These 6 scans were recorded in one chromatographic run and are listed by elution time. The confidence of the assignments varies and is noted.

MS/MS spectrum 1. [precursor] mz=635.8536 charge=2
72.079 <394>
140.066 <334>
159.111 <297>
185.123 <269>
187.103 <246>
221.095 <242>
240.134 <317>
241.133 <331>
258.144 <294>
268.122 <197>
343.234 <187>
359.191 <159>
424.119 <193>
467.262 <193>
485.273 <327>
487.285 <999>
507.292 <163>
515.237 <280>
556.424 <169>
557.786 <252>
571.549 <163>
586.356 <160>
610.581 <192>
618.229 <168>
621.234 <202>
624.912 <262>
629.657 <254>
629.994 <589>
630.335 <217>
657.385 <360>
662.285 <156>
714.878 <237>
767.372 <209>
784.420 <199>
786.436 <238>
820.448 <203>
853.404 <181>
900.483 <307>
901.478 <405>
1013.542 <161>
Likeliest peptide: VSALNEAVPGSVK 0.99
Precursor error: -0.2 ppm
Intensity explained: 40%
Backbone bonds with an ion: 6 of 12
From protein: PITH domain-containing protein (L484_019527, W9RE41)
Order not fixed by the main ion series: V1-A3, P9-K13
Assignments:
72.079 <394> <imm. V>
140.066 <334> <none>
159.111 <297> <a2>
185.123 <269> <none>
187.103 <246> <none>
221.095 <242> <none>
240.134 <317> <b3-H2O>
241.133 <331> <none>
258.144 <294> <b3>
268.122 <197> <none>
343.234 <187> <none>
359.191 <159> <none>
424.119 <193> <none>
467.262 <193> <b5-H2O>
485.273 <327> <b5>
487.285 <999> <y5>
507.292 <163> <y10^2>
515.237 <280> <none>
556.424 <169> <none>
557.786 <252> <none>
571.549 <163> <none>
586.356 <160> <y6>
610.581 <192> <none>
618.229 <168> <none>
621.234 <202> <none>
624.912 <262> <none>
629.657 <254> <none>
629.994 <589> <none>
630.335 <217> <none>
657.385 <360> <y7>
662.285 <156> <none>
714.878 <237> <none>
767.372 <209> <none>
784.420 <199> <b8>
786.436 <238> <y8>
820.448 <203> <none>
853.404 <181> <none>
900.483 <307> <y9>
901.478 <405> <none>
1013.542 <161> <none>

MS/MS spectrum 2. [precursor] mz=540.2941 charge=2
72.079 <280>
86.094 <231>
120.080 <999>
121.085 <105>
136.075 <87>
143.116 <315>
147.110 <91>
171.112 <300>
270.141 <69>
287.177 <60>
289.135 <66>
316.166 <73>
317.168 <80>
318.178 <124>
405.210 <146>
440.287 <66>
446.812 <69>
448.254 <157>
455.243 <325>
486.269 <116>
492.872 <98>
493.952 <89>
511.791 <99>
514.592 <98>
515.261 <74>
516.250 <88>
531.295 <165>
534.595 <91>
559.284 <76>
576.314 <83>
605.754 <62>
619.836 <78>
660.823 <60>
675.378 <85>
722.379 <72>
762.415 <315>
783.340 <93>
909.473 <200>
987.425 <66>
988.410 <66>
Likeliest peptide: GLFSVQPGFK 0.90
Precursor error: -6.9 ppm
Intensity explained: 71%
Backbone bonds with an ion: 6 of 9
From protein: RNA-binding protein with multiple splicing 2 (L484_004984, W9SH25)
Order not fixed by the main ion series: P7-K10
Assignments:
72.079 <280> <imm. V>
86.094 <231> <imm. L/I>
120.080 <999> <imm. F>
121.085 <105> <imm. F+i>
136.075 <87> <none>
143.116 <315> <a2>
147.110 <91> <none>
171.112 <300> <b2>
270.141 <69> <none>
287.177 <60> <none>
289.135 <66> <none>
316.166 <73> <none>
317.168 <80> <none>
318.178 <124> <b3>
405.210 <146> <b4>
440.287 <66> <none>
446.812 <69> <none>
448.254 <157> <y4>
455.243 <325> <y8^2>
486.269 <116> <b5-H2O>
492.872 <98> <none>
493.952 <89> <none>
511.791 <99> <y9^2>
514.592 <98> <none>
515.261 <74> <none>
516.250 <88> <none>
531.295 <165> <precursor-H2O^2>
534.595 <91> <none>
559.284 <76> <y5-NH3>
576.314 <83> <y5>
605.754 <62> <none>
619.836 <78> <none>
660.823 <60> <none>
675.378 <85> <y6>
722.379 <72> <none>
762.415 <315> <y7>
783.340 <93> <none>
909.473 <200> <y8>
987.425 <66> <none>
988.410 <66> <none>

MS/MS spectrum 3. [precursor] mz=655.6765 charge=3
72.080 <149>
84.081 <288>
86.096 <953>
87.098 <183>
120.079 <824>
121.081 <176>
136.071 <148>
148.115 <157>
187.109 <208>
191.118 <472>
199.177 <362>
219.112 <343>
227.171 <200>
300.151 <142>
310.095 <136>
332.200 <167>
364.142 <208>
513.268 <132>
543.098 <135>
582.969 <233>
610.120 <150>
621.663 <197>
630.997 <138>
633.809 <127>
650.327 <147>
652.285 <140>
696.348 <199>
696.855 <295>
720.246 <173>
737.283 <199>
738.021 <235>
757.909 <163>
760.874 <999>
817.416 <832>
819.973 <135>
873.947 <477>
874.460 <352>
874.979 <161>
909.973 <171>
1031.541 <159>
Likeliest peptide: FALLESSSVDDDLANLKK 0.90
Precursor error: -1.3 ppm
Intensity explained: 62%
Backbone bonds with an ion: 6 of 17
From protein: Membrane-associated 30 kDa protein (L484_018127, W9QVB8)
Order not fixed by the main ion series: F1-A2, S6-V9, D10-K17
Assignments:
72.080 <149> <imm. V>
84.081 <288> <imm. K-NH3>
86.096 <953> <imm. L/I>
87.098 <183> <imm. L/I+i>
120.079 <824> <imm. F>
121.081 <176> <imm. F+i>
136.071 <148> <none>
148.115 <157> <none>
187.109 <208> <int(SV)>
191.118 <472> <a2>
199.177 <362> <none>
219.112 <343> <b2>
227.171 <200> <none>
300.151 <142> <none>
310.095 <136> <none>
332.200 <167> <b3>
364.142 <208> <none>
513.268 <132> <none>
543.098 <135> <none>
582.969 <233> <none>
610.120 <150> <none>
621.663 <197> <none>
630.997 <138> <none>
633.809 <127> <none>
650.327 <147> <none>
652.285 <140> <none>
696.348 <199> <y13^2>
696.855 <295> <y13^2+i>
720.246 <173> <none>
737.283 <199> <none>
738.021 <235> <none>
757.909 <163> <none>
760.874 <999> <y14^2>
817.416 <832> <y15^2>
819.973 <135> <none>
873.947 <477> <y16^2>
874.460 <352> <none>
874.979 <161> <none>
909.973 <171> <b17^2>
1031.541 <159> <y9>

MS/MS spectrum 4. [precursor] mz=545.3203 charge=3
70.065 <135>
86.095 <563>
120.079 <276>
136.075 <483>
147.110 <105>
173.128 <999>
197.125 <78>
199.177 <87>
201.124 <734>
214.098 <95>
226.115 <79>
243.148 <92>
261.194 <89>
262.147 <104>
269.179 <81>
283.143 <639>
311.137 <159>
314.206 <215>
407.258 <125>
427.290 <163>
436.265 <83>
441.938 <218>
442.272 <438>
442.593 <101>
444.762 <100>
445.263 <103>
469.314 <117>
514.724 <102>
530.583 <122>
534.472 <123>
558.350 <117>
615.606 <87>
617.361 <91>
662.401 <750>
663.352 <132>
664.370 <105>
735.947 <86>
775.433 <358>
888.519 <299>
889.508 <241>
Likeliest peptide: YFPQAAILLLDNKK 0.85
Precursor error: +9.3 ppm
Intensity explained: 39%
Backbone bonds with an ion: 4 of 13
From protein: MPN domain-containing protein (L484_014870, W9S237)
Order not fixed by the main ion series: P3-L9, L10-K13
Assignments:
70.065 <135> <imm. P>
86.095 <563> <imm. L/I>
120.079 <276> <imm. F>
136.075 <483> <imm. Y>
147.110 <105> <y1>
173.128 <999> <none>
197.125 <78> <none>
199.177 <87> <none>
201.124 <734> <none>
214.098 <95> <none>
226.115 <79> <none>
243.148 <92> <none>
261.194 <89> <none>
262.147 <104> <none>
269.179 <81> <none>
283.143 <639> <a2>
311.137 <159> <b2>
314.206 <215> <none>
407.258 <125> <none>
427.290 <163> <none>
436.265 <83> <none>
441.938 <218> <y12^3>
442.272 <438> <none>
442.593 <101> <none>
444.762 <100> <none>
445.263 <103> <none>
469.314 <117> <none>
514.724 <102> <none>
530.583 <122> <none>
534.472 <123> <none>
558.350 <117> <none>
615.606 <87> <none>
617.361 <91> <y5>
662.401 <750> <y12^2>
663.352 <132> <none>
664.370 <105> <none>
735.947 <86> <y13^2>
775.433 <358> <none>
888.519 <299> <none>
889.508 <241> <none>
Further peaks fit a co-eluting peptide: SIILWDLTK [z=2] - b2 201.124, b3 314.206, b4 427.290, y6 775.433, y7 888.519

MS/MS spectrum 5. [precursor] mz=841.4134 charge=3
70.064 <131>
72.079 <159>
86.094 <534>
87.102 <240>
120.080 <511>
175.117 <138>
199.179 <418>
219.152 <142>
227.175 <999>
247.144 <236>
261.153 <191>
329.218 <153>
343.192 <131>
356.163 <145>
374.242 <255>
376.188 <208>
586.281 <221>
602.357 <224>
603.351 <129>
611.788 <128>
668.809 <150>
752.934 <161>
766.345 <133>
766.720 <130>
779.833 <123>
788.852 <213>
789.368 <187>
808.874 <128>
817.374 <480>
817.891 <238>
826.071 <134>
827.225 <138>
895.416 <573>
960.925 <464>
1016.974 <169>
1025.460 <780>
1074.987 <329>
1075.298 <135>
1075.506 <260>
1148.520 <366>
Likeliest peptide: LLFVEMGVGYDQHGQDITAAAMR 0.90
Precursor error: +3.6 ppm
Intensity explained: 66%
Backbone bonds with an ion: 8 of 22
From protein: Uncharacterized protein (L484_000915, W9S1Z0)
Order not fixed by the main ion series: M6-V8, Y10-D16, I17-M22
Assignments:
70.064 <131> <none>
72.079 <159> <imm. V>
86.094 <534> <imm. L/I>
87.102 <240> <none>
120.080 <511> <imm. F>
175.117 <138> <y1>
199.179 <418> <a2>
219.152 <142> <none>
227.175 <999> <b2>
247.144 <236> <int(FV)>
261.153 <191> <none>
329.218 <153> <none>
343.192 <131> <none>
356.163 <145> <none>
374.242 <255> <b3>
376.188 <208> <int(FVE)>
586.281 <221> <none>
602.357 <224> <b5>
603.351 <129> <none>
611.788 <128> <none>
668.809 <150> <none>
752.934 <161> <none>
766.345 <133> <none>
766.720 <130> <none>
779.833 <123> <none>
788.852 <213> <y14^2>
789.368 <187> <none>
808.874 <128> <y15-NH3^2>
817.374 <480> <y15^2>
817.891 <238> <none>
826.071 <134> <none>
827.225 <138> <none>
895.416 <573> <b16^2>
960.925 <464> <y18^2>
1016.974 <169> <none>
1025.460 <780> <y19^2>
1074.987 <329> <y20^2>
1075.298 <135> <none>
1075.506 <260> <none>
1148.520 <366> <y21^2>

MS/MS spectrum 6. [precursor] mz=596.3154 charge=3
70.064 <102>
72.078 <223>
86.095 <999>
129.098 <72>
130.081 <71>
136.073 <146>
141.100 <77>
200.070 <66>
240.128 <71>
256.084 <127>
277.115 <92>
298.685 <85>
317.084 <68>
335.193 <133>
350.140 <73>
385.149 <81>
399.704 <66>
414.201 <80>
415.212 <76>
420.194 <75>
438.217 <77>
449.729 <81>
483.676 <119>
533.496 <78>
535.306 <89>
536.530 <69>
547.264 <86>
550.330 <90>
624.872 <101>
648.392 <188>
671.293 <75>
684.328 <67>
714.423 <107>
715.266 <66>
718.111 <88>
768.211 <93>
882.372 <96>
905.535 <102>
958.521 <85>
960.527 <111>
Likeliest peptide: SSSAADSYIGSLISLTSK 0.60
Assignments:
70.064 <102> <none>
72.078 <223> <none>
86.095 <999> <imm. L/I>
129.098 <72> <none>
130.081 <71> <none>
136.073 <146> <imm. Y>
141.100 <77> <none>
200.070 <66> <none>
240.128 <71> <none>
256.084 <127> <none>
277.115 <92> <none>
298.685 <85> <none>
317.084 <68> <none>
335.193 <133> <y3>
350.140 <73> <none>
385.149 <81> <none>
399.704 <66> <none>
414.201 <80> <none>
415.212 <76> <none>
420.194 <75> <none>
438.217 <77> <none>
449.729 <81> <none>
483.676 <119> <none>
533.496 <78> <none>
535.306 <89> <y5>
536.530 <69> <none>
547.264 <86> <none>
550.330 <90> <none>
624.872 <101> <none>
648.392 <188> <y6>
671.293 <75> <none>
684.328 <67> <none>
714.423 <107> <none>
715.266 <66> <none>
718.111 <88> <none>
768.211 <93> <none>
882.372 <96> <b9>
905.535 <102> <y9>
958.521 <85> <none>
960.527 <111> <none>

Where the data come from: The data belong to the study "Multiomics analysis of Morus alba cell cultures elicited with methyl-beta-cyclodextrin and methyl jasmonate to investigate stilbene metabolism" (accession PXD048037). The origin of the sample is Morus alba. Sample conditions: material: suspension culture cells; extract: total protein, phenol extraction, tryptic digest. Proteins were proteolysed with trypsin. The instrument was 6550 iFunnel Q-TOF LC/MS, and the fragmentation method was CID.